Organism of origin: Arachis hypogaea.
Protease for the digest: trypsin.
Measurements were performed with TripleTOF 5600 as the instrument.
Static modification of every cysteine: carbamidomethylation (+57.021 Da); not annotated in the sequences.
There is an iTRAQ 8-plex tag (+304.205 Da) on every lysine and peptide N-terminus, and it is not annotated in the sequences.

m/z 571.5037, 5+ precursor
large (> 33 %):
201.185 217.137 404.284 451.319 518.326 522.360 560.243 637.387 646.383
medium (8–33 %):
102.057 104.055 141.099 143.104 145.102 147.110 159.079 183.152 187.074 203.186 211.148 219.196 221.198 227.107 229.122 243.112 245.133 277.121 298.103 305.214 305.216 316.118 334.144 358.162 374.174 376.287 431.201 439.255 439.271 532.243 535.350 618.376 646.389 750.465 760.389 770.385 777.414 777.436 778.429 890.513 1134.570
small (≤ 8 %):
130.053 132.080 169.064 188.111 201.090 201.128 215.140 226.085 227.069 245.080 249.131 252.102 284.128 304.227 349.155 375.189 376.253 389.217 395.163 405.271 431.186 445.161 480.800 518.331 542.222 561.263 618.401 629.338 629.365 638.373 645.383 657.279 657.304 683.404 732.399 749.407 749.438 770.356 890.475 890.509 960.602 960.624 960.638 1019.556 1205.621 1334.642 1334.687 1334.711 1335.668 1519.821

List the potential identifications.
* VNQMIEDAEPFEGEPLLDAK - 99%

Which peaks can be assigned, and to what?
[(451.319, "y(1)"), (522.360, "y(2)"), (637.387, "y(3)"), (750.465, "y(4)"), (960.602, "y(6)"), (480.800, "y(6)++"), (1519.821, "y(11)"), (404.284, "b(1)"), (518.326, "b(2)"), (646.383, "b(3)"), (777.414, "b(4)"), (890.509, "b(5)"), (1019.556, "b(6)"), (1134.570, "b(7)"), (1205.621, "b(8)"), (1334.642, "b(9)"), (629.365, "b(3)-NH3"), (760.389, "b(4)-NH3"), (376.287, "a(1)"), (618.376, "a(3)"), (358.162, "internal IED"), (374.174, "internal MIE"), (439.255, "internal PLLD"), (445.161, "internal EDAE"), (104.055, "imm(M)"), (305.214, "intact tag")]

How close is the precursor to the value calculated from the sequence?
Computed m/z 571.5018, giving +3.3 ppm error.

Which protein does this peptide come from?
Elongation factor 1-gamma (Ahy_B08g089274, A0A444XX41), residues 423 to 442 (not unique: other genes encoding it, 1).

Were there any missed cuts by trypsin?
Missed sites: 0.

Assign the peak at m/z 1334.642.
m/z 1334.642 is due to b(9), that is, the first 9 residues (VNQMIEDAE), charge 1+.